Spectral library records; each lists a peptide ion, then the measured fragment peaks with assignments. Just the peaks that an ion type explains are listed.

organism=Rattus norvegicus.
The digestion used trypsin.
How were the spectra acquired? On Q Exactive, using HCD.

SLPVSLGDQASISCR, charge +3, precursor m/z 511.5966
169.133 38 internal-PV-CO
173.056 4 internal-GD
173.128 96 a2
175.118 14 y1
197.128 17 internal-PV
201.123 26 b2
266.150 11 internal-PVS-H2O
278.128 6 y2
284.160 21 internal-PVS
298.175 3 b3
348.133 7 y3-NH3
365.159 60 y3
373.685 9 y7-H2O++
379.233 7 b4-H2O
397.244 8 b4
478.244 35 y4
547.266 3 y5-H2O
565.275 100 y5
569.291 20 internal-PVSLGD
636.310 41 y6
747.341 10 y7-NH3
764.376 14 y7
919.397 6 y9-NH3
936.421 24 y9
1136.543 26 y11
Confidence: confident